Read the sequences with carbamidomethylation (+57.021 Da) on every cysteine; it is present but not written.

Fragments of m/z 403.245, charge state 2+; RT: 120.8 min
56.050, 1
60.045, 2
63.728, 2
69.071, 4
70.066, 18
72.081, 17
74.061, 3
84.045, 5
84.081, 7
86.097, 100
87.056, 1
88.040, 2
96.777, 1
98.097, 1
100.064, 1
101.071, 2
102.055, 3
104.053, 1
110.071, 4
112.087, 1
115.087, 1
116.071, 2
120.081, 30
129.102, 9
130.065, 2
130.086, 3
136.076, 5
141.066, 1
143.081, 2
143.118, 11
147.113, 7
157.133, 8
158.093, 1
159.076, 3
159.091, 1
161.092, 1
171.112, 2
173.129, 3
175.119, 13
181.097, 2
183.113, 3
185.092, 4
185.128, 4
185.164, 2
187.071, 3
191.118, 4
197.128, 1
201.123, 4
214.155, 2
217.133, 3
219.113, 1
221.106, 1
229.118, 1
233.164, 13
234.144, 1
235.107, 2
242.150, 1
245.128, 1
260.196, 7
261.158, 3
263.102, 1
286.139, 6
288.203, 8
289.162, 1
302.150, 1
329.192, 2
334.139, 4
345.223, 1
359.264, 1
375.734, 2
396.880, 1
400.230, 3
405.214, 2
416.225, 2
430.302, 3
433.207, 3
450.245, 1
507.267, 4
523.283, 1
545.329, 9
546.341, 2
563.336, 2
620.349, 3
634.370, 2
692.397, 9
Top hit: IFDAVIK (prob. 90%)
Modified residues: none
Elemental formula: C39H64N8O10
Calculated monoisotopic mass: 804.4745 Da
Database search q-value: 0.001
Assignments: imm V = 72.081; imm K-NH3 = 84.081; imm L/I = 86.097; imm D = 88.040; imm F = 120.081; y(1)-H2O+ = 129.102; y(1)-NH3+ = 130.086; internal AV-CO = 143.118; y(1)+ = 147.113; internal DA-CO = 159.076; internal AV = 171.112; internal DA = 187.071; a(2)+ = 233.164; internal FD-CO = 235.107; y(2)+ = 260.196; b(2)+ = 261.158; internal FD = 263.102; internal DAV = 286.139; internal FDA = 334.139; y(3)+ = 359.264; y(4)+ = 430.302; internal FDAV = 433.207; y(5)+ = 545.329; y(6)+ = 692.397

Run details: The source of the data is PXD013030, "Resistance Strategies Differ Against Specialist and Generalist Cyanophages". The sample: organism: Synechococcus; treatment: cyanophage infection. Digestion enzyme: trypsin. Instrument: Q Exactive (fragmentation by HCD).